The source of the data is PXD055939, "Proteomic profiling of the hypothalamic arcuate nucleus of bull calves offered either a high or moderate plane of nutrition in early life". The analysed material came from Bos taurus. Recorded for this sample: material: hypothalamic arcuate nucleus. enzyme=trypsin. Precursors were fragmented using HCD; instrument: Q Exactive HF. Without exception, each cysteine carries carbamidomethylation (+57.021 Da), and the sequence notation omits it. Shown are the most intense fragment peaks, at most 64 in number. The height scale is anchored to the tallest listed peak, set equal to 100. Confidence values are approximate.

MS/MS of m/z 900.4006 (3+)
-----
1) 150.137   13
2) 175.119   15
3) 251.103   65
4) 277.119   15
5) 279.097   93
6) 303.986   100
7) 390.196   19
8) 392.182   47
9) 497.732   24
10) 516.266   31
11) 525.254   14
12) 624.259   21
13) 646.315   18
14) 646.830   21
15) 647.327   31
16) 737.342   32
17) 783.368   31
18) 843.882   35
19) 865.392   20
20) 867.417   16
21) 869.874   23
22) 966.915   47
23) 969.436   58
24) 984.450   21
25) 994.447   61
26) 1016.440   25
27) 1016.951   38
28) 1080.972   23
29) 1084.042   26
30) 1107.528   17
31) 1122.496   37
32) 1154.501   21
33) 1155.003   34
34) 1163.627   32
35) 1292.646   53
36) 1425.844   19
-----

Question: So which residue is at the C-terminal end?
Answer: Arginine, i.e. R.

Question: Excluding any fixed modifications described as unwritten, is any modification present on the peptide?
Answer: Yes. On the peptide: oxidation on M11.

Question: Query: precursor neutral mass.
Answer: The calculation (m/z − 1.00728) × 3 returns 2698.180 Da.

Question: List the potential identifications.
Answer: DYIFEVMDCSM[+15.9949]PLIGEHQVEDR
ID confidence: very likely
Runners-up: DYIFEVM[+15.9949]DCSMPLIGEHQVEDR (long shot)

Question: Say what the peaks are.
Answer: 175.119 (y1); 646.315 (y5); 783.368 (y6); 969.436 (y8); 1292.646 (y11); 646.830 (y11^2+); 843.882 (y14^2+); 966.915 (y16^2+); 1016.440 (y17^2+); 1080.972 (y18^2+); 1154.501 (y19^2+); 279.097 (b2); 392.182 (b3); 984.450 (y17-64^2+); 1122.496 (y19-64^2+); 251.103 (a2); 277.119 (internal FE); 647.327 (y11^2+ isotope); 1016.951 (y17^2+ isotope); 1155.003 (y19^2+ isotope)